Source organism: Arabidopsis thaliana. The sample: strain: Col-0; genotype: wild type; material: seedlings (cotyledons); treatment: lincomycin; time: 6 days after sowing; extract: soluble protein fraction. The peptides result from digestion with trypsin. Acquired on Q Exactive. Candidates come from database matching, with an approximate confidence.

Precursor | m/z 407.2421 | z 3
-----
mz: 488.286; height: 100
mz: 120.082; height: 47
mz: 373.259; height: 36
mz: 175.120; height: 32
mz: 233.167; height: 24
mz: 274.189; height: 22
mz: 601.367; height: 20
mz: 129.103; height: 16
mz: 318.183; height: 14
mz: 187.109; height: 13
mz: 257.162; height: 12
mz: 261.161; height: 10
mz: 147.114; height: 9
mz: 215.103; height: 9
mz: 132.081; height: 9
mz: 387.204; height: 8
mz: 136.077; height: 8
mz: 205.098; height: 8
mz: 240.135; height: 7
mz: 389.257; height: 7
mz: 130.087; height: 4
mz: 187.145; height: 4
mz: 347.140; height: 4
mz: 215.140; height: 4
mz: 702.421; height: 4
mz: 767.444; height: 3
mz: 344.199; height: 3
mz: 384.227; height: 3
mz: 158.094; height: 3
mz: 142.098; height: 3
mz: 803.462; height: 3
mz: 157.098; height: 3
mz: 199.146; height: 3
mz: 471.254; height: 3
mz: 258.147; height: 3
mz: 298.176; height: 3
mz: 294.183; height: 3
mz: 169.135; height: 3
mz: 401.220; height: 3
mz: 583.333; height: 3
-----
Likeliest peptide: LFGVTTLDVVR (99%)
Molecular formula: C56H94N14O16; Theoretical neutral mass: 1218.6972 Da; Precursor error: +5.9 ppm; Bond coverage: 9 of 10; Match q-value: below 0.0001; Neutral mass: 1218.704 Da
Assignments: [(175.120, "y1"), (274.189, "y2"), (373.259, "y3"), (488.286, "y4"), (601.367, "y5"), (702.421, "y6"), (803.462, "y7"), (261.161, "b2"), (318.183, "b3"), (158.094, "y1-NH3"), (257.162, "y2-NH3"), (471.254, "y4-NH3"), (233.167, "a2"), (129.103, "GV-CO internal"), (157.098, "GV internal"), (187.109, "DV-CO internal"), (187.145, "TL-CO internal"), (199.146, "VV internal"), (205.098, "FG internal"), (215.103, "DV internal"), (215.140, "TL internal"), (240.135, "GVT-H2O internal"), (258.147, "GVT internal"), (120.082, "imm. F")]